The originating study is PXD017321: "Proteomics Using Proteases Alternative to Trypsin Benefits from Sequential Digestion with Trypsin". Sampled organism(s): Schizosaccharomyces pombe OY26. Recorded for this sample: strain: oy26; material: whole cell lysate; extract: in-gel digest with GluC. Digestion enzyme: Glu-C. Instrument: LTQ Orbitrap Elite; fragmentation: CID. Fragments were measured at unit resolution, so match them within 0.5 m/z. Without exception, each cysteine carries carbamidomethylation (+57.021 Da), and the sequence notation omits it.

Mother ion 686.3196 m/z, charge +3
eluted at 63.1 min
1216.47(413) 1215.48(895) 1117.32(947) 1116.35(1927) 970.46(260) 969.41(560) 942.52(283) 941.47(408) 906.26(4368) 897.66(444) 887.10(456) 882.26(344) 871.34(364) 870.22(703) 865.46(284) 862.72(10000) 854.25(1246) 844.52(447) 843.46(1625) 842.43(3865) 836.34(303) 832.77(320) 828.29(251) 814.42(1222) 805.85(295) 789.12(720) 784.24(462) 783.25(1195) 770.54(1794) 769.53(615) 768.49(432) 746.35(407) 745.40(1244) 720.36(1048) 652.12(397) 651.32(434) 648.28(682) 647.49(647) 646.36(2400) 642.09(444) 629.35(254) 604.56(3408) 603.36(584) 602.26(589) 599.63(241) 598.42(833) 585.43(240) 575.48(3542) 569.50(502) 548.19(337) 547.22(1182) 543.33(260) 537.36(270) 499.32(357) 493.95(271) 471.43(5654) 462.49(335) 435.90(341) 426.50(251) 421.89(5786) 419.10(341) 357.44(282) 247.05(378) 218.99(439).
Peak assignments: 419.10 y3, 547.22 y4, 646.36 y5, 745.40 y6, 842.43 y7, 421.89 y7++, 941.47 y8, 471.43 y8++, 651.32 y11++, 770.54 y13++, 862.72 y15++, 575.48 y15+++, 906.26 y16++, 604.56 y16+++, 247.05 b2, 870.22 b8, 1116.35 b10, 1215.48 b11, 218.99 a2, 548.19 y4 isotope, 647.49 y5 isotope, 746.35 y6 isotope, 843.46 y7 isotope, 871.34 b8 isotope, 942.52 y8 isotope, 1117.32 b10 isotope, 1216.47 b11 isotope
Matches:
1. DMSPSTHNMDVPVVKRDE: 0.99
PTMs: none; Formula: C84H137N25O31S2; Share of listed intensity explained: 75%; Bonds covered: 11 of 17; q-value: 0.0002; Measured neutral mass: 2055.937 Da; Order taken from the database: D1-M2, P4-S5, T6-H7, M9-D10, R16-E18